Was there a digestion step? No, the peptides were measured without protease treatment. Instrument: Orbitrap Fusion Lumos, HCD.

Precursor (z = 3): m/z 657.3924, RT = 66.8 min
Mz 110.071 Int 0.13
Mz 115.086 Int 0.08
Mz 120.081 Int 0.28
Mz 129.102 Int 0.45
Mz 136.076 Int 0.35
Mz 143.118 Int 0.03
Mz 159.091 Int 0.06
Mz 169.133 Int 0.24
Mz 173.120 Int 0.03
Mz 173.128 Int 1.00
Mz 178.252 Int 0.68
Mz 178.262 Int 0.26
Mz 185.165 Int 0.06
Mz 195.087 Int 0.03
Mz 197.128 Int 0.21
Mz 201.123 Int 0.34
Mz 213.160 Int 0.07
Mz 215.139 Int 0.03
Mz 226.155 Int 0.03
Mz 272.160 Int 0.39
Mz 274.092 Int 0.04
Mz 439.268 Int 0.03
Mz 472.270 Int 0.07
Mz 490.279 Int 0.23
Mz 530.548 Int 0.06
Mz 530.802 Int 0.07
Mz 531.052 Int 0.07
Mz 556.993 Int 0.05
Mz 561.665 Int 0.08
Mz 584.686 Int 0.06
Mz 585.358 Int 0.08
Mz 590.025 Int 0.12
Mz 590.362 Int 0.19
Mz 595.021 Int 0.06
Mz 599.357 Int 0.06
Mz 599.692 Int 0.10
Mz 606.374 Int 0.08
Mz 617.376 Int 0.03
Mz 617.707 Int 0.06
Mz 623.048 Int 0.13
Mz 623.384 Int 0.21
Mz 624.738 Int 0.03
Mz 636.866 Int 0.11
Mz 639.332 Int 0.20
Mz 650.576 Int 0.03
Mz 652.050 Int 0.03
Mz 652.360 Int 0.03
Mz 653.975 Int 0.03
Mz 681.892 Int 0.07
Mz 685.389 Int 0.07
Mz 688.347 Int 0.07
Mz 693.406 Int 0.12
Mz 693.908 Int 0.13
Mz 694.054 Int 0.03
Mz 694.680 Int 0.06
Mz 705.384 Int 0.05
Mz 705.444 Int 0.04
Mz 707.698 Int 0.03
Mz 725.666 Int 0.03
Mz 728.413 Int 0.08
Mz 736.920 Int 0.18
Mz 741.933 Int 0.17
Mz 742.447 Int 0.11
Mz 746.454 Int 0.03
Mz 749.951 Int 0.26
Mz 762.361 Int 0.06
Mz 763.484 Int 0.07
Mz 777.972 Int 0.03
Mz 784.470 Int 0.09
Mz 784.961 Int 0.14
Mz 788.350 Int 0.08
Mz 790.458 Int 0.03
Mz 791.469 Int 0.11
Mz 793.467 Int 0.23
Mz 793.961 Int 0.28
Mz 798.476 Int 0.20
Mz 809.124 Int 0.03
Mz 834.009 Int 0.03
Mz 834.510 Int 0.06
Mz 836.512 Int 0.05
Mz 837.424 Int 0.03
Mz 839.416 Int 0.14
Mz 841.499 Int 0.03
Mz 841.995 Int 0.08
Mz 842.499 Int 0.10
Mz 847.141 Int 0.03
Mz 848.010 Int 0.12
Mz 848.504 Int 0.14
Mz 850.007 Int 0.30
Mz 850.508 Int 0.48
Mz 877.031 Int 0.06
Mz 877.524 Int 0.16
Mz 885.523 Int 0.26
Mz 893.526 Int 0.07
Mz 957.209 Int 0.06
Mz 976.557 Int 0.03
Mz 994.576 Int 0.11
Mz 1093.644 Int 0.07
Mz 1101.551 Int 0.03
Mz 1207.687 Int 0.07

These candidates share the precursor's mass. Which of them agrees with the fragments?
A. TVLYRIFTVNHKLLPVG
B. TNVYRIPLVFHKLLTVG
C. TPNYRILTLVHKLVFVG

A.

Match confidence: 0.99
Fragment matches: [(110.071, "immonium H"), (120.081, "immonium F"), (136.076, "immonium Y"), (173.128, "a2+"), (201.123, "b2+"), (272.160, "y3+"), (439.268, "y8++"), (728.413, "b12-NH3++"), (736.920, "b12++"), (746.454, "b6+"), (763.484, "y7+"), (784.470, "b13-H2O++"), (784.961, "b13-NH3++"), (793.467, "b13++"), (841.499, "b14-NH3++"), (850.007, "b14++"), (850.508, "b14++ isotope"), (877.524, "y8+"), (885.523, "y15++"), (893.526, "b7+"), (976.557, "b8-H2O+"), (994.576, "b8+"), (1093.644, "b9+"), (1207.687, "b10+")]